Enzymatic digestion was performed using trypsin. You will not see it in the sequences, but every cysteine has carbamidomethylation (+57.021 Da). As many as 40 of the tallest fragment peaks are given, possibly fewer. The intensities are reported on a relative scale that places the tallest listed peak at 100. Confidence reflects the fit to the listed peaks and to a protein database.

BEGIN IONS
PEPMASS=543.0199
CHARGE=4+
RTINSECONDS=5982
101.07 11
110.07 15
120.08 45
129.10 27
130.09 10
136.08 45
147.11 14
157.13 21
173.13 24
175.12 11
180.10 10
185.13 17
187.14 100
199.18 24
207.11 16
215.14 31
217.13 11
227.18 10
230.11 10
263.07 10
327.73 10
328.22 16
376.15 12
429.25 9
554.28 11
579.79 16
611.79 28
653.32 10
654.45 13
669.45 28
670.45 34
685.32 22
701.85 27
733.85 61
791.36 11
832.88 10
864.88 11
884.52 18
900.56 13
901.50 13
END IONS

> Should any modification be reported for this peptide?
Yes. The peptide carries the following: oxidation on M5 and oxidation on M13.

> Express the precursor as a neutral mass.
Result 2168.050 Da; calc: (m/z − 1.00728) × 4.

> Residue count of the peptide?
Residue count: 18.

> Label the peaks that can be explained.
120.08 = immonium F | 129.10 = y1-H2O | 130.09 = y1-NH3 | 147.11 = y1 | 187.14 = a2 | 199.18 = internal II-CO | 215.14 = b2 | 227.18 = internal II | 263.07 = internal M(ox)D | 328.22 = b3 | 376.15 = internal LM(ox)D | 554.28 = y9++ | 579.79 = y10-CH4SO++ | 611.79 = y10++ | 653.32 = y11-CH4SO++ | 685.32 = y11++ | 701.85 = y12-CH4SO++ | 733.85 = y12++ | 791.36 = y13++ | 832.88 = y14-CH4SO++ | 864.88 = y14++

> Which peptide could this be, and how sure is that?
1. TIILM(ox)DPFDDDLM(ox)KRGEK	99%

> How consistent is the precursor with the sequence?
The expected m/z is 543.0196, making the error +0.5 ppm.

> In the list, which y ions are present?
y1, y9, y10, y11, y12, y13 and y14.

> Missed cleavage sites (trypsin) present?
The chain stayed uncut after K14 and R15, which makes 2.

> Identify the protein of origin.
Long-chain-fatty-acid--CoA ligase 5 (Acsl5, Q8JZR0), residues 208 to 225.